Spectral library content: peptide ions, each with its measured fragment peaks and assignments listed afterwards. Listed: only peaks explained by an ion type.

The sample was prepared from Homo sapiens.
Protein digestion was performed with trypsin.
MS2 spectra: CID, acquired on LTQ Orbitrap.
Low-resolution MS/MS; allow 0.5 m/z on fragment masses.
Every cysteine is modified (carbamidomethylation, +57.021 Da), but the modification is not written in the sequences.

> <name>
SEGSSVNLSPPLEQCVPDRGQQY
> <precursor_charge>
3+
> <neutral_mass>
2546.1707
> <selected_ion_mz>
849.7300
432.4;125 (y7^2)
651.5;130 (y5)
756.2;179 (b8-H2O)
757.3;82 (b8-H2O+i)
774.4;194 (b8)
793.3;100 (b15^2)
795.6;95 (y13^2)
861.4;56 (b9)
863.5;158 (y7)
864.6;51 (y7+i)
878.7;91 (y15-H2O^2)
887.6;999 (y15^2)
944.1;71 (y16^2)
962.6;49 (y8)
992.3;72 (y17-H2O^2)
1001.0;242 (y17^2)
1027.1;112 (b19^2)
1119.8;292 (b21^2)
1122.5;72 (y9)
1174.8;66 (b22-H2O^2)
1183.7;353 (b22^2)
1684.7;49 (b16)
Estimated probability: 99%

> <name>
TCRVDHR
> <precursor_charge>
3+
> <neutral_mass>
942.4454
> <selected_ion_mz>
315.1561
175.1;589 (y1)
262.0;83 (b2)
312.2;137 (y2)
341.9;437 (y5^2)
385.3;380 (b6^2)
418.3;90 (b3)
421.9;999 (y6^2)
427.2;195 (y3)
Estimated probability: 99%